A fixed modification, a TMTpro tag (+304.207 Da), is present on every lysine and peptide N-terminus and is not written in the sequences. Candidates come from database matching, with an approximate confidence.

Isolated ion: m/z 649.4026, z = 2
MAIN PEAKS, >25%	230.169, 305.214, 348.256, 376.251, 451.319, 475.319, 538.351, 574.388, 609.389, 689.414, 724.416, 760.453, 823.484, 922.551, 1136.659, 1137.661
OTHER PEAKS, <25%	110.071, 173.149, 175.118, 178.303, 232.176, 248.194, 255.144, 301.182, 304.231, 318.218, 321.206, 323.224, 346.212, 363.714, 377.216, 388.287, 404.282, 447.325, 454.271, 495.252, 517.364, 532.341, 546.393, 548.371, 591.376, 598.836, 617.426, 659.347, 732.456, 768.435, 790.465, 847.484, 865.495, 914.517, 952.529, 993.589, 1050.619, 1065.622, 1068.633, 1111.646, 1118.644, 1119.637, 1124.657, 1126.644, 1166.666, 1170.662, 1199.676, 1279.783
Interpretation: AVVDASK [0.99]
Chemical formula: C45[13C]14H102N10[15N]4O17
Calculated monoisotopic mass: 1296.7898 Da
Precursor error: +0.6 ppm
Observed mass: 1296.791 Da
Marked peaks: 305.21 is tag ion; 348.26 is a(1)+; 376.25 is b(1)+; 447.33 is a(2)+; 451.32 is y(1)+; 475.32 is b(2)+; 538.35 is y(2)+; 546.39 is a(3)+; 574.39 is b(3)+; 591.38 is y(3)-H2O+; 609.39 is y(3)+; 689.41 is b(4)+; 724.42 is y(4)+; 732.46 is a(5)+; 760.45 is b(5)+; 823.48 is y(5)+; 847.48 is b(6)+; 922.55 is y(6)+

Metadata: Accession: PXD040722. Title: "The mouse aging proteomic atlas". The sample was sourced from Mus musculus. Sample details: strain: C57BL/6J; genotype: wild type; mixed in run: ages 6, 15, 24 and 30 months. Peptides were produced with trypsin as the protease. Instrument: Orbitrap Fusion Lumos.